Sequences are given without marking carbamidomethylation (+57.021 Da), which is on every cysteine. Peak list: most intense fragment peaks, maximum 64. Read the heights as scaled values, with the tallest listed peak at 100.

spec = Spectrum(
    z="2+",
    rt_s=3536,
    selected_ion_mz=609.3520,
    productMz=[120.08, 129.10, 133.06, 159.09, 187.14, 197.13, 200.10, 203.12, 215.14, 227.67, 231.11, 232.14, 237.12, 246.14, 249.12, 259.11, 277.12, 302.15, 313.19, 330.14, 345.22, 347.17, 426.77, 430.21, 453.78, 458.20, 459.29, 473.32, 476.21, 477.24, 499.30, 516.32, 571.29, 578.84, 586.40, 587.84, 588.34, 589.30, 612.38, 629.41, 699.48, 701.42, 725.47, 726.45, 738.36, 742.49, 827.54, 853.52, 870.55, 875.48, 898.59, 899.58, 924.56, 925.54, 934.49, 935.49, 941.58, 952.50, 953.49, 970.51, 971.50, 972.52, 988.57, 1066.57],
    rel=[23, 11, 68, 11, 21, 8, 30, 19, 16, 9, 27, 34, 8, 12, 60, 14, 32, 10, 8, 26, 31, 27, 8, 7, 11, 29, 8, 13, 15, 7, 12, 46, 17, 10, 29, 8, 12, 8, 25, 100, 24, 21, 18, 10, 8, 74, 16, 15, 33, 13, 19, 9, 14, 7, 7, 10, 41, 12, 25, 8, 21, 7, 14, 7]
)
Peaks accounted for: y(2) +GR = 232.14 | y(3) +I = 345.22 | y(4) +K[+43.0058] = 516.32 | y(5) +I = 629.41 | y(6) +I = 742.49 | y(7) +Q = 870.55 | y(8) +A = 941.58 | b(2) +EF = 277.12 | b(4) +AQ = 476.21 | b(5) +I = 589.30 | y(4)-17 = 499.30 | y(5)-17 = 612.38 | y(6)-17 = 725.47 | y(7)-17 = 853.52 | y(8)-17 = 924.56 | b(2)-18 = 259.11 | b(3)-18 = 330.14 | b(4)-18 = 458.20 | b(5)-18 = 571.29 | a(2) = 249.12 | int(AQ) = 200.10 | int(AQI) = 313.19 | int(FAQ) = 347.17 | imm(F) = 120.08
Likeliest peptide: EFAQIIK[+43.0058]IGR
Probability: 0.90
Modified residues: carbamylation on K7
Calculated mass: 1216.6928 Da
Precursor error: -2.8 ppm
Share of listed intensity explained: 56%
Taxon: Homo sapiens

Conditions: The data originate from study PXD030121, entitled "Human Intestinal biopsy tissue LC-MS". Sample origin: Homo sapiens. Experimental condition: material: colon biopsy tissue; clinical group: severe ulcerative colitis; treatment: none (no infliximab history). The proteins were cleaved with trypsin. MS instrument: Orbitrap Exploris 480 | fragmentation: HCD.